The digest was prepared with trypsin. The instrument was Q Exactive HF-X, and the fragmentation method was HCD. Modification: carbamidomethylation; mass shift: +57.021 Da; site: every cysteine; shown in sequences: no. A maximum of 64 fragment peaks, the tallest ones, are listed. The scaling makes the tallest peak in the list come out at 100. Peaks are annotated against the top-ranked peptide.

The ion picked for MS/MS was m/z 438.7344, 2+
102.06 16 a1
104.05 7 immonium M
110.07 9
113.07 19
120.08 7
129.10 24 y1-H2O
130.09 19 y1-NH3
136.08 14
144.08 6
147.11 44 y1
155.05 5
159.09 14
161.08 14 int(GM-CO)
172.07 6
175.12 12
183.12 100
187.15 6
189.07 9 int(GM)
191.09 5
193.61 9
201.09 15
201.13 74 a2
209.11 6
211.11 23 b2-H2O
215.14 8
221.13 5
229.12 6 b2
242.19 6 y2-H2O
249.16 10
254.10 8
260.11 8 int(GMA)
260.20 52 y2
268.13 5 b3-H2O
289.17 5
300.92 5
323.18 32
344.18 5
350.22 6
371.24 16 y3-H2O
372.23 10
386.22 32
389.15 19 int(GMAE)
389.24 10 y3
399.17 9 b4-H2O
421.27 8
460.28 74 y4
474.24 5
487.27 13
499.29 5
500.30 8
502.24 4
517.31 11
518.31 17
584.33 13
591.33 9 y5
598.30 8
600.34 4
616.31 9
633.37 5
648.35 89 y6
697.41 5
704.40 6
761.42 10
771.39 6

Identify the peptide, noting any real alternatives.
#1 EVGMAEIK - 99%
Apparently also in the isolation window: VLHAYIETPNR/3 at m/z 438.24, with y1 175.12, y2 289.17, b3 350.22, y3 386.22, y4 487.27, b5 584.33, y5 616.31, b6 697.41